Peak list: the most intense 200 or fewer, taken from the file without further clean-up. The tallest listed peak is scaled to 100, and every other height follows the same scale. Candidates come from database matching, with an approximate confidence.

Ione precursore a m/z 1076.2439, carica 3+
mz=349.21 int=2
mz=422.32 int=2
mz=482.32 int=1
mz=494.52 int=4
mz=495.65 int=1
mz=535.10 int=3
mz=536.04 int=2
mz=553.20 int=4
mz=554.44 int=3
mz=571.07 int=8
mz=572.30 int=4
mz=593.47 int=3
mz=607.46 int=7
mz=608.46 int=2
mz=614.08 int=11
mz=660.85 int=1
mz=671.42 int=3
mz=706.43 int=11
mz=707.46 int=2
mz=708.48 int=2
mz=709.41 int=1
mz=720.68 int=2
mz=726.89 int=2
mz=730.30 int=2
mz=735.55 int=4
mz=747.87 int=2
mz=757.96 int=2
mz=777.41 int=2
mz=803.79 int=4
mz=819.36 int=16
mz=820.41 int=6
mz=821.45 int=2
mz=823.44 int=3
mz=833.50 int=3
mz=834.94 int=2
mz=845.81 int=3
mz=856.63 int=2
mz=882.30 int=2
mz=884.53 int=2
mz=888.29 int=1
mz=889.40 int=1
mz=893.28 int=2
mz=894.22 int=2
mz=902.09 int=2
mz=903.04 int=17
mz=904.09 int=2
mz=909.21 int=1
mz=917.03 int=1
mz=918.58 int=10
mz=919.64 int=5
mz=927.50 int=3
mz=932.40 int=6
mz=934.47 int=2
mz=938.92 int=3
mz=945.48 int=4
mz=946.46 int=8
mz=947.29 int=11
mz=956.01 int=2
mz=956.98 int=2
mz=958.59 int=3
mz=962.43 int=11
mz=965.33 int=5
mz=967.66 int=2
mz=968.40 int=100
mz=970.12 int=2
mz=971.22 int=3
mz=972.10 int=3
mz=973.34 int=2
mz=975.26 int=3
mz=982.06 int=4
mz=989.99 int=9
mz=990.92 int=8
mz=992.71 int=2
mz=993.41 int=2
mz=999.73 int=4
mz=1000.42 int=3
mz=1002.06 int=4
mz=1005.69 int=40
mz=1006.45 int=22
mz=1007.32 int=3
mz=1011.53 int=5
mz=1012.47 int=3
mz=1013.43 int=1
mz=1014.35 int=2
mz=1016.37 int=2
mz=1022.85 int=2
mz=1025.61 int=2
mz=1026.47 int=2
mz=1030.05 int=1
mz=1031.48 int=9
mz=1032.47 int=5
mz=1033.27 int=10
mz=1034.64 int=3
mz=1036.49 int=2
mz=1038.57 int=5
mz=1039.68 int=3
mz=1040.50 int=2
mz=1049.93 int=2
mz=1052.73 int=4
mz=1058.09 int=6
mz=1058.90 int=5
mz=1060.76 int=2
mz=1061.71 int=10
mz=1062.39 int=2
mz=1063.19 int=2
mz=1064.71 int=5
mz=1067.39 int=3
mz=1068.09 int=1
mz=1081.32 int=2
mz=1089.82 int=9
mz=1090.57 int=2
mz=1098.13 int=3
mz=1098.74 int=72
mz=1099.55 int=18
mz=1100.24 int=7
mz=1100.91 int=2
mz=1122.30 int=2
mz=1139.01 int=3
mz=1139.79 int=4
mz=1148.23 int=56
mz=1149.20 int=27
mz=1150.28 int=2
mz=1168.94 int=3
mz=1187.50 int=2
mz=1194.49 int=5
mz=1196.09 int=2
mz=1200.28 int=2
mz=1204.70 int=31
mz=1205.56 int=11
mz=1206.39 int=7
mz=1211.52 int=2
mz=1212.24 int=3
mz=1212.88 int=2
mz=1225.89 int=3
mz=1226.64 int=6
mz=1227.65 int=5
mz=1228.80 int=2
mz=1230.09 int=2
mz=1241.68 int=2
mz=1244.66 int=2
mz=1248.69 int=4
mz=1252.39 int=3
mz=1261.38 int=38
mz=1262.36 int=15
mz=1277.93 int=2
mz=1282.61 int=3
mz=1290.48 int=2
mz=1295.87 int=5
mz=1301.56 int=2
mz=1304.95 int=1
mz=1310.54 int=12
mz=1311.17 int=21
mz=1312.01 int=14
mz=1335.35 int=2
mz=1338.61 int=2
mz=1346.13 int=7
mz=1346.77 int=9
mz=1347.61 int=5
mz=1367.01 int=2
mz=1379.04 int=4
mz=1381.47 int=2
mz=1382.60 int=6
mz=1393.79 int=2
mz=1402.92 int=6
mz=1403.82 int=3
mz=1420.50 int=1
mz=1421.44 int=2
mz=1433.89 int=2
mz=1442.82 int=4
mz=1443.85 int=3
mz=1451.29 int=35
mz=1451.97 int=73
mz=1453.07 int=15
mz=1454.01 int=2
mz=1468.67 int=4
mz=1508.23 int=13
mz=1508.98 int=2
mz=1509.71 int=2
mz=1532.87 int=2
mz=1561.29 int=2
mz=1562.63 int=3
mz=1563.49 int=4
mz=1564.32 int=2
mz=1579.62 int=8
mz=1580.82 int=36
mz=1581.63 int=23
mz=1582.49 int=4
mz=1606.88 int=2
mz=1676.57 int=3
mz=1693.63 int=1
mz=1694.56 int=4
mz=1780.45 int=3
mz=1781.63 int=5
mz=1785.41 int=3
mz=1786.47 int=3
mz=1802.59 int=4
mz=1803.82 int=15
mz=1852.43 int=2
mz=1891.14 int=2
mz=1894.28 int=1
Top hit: LVLPLAVLLVGC(cam)SSPTHQDSKSTSQTTTSAK
Chance of being right: 0.99
Modified residues: carbamidomethylation on C12 | Theoretical neutral mass: 3225.6915 Da | Precursor mass error: +5.7 ppm | Cleavages seen: 14 of 30 | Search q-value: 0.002 | From protein: Lipoprotein (lp_1812, F9UPF5) | Protein positions: 7-37 | Observed mass: 3225.710 Da | Order not fixed by the main ion series: L1-V2, P4-L5, G11-C12, P15-D19, S20-K21, S22-T23, S24-K31
Peaks accounted for: [(1098.74, "y21^2"), (1148.23, "y22^2"), (1005.69, "y29^3"), (1261.38, "y24^2"), (1451.29, "y28^2"), (1204.70, "y23^2"), (903.04, "y17^2"), (819.36, "b8"), (1508.23, "y29^2"), (1310.54, "b25^2 or y25^2"), (706.43, "b7"), (614.08, "y12^2"), (989.99, "y19^2"), (1089.82, "y21-18^2 or y21-17^2"), (1031.48, "b10"), (946.46, "y18^2"), (1346.13, "y26^2"), (607.46, "b6"), (1226.64, "y12"), (820.41, "b8 13C"), (1227.65, "y12 13C"), (1032.47, "b10 13C"), (1011.53, "y10"), (1248.69, "b12"), (823.44, "y8"), (1012.47, "y10 13C"), (707.46, "b7 13C")]

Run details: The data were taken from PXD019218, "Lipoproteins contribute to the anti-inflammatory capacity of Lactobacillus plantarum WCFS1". The specimen is from Lactiplantibacillus plantarum WCFS1. Culture supernatant proteins TCA-precipitated, SDS-PAGE, five gel slices per sample, in-gel trypsin digestion, C18 cleanup, nanoLC (EASY-nLC) on LTQ Orbitrap XL, label-free quantitation. Recorded for this sample: strain: WCFS1; material: culture supernatant proteins; medium: chemically defined medium; extract: TCA precipitation, SDS-PAGE gel slices; genotype: lgt deletion mutant; fraction: gel slice 5. Proteolysis was carried out with trypsin. The spectra were recorded with CID fragmentation. Fragment masses are of low resolution, good to about 0.5 m/z.